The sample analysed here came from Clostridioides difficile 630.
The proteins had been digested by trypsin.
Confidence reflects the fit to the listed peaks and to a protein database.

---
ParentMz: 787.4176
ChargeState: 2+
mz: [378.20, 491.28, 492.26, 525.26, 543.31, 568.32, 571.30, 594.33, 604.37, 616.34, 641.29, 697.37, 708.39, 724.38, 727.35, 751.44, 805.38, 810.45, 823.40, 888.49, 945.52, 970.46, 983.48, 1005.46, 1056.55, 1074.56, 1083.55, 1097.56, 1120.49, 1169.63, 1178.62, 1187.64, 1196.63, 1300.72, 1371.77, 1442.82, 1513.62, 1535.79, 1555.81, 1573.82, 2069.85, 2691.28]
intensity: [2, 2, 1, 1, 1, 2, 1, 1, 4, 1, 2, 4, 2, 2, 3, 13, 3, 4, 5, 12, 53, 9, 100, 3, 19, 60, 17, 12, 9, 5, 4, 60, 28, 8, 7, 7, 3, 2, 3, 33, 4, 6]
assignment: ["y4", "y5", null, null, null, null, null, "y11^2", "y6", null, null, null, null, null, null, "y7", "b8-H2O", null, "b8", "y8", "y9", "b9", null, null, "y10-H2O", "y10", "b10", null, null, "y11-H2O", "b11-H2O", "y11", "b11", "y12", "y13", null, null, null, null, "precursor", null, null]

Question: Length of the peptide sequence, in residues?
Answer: The peptide has 15 residues.

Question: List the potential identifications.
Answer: SDALLEGHFLLSSGK
Est. probability: 0.99

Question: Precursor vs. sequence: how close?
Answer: The expected m/z is 787.4147, making the error +3.7 ppm.

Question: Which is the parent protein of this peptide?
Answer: Orotate phosphoribosyltransferase (pyrE, Q18CS5), residues 13 to 27.

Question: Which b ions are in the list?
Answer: b8, b9, b10 and b11.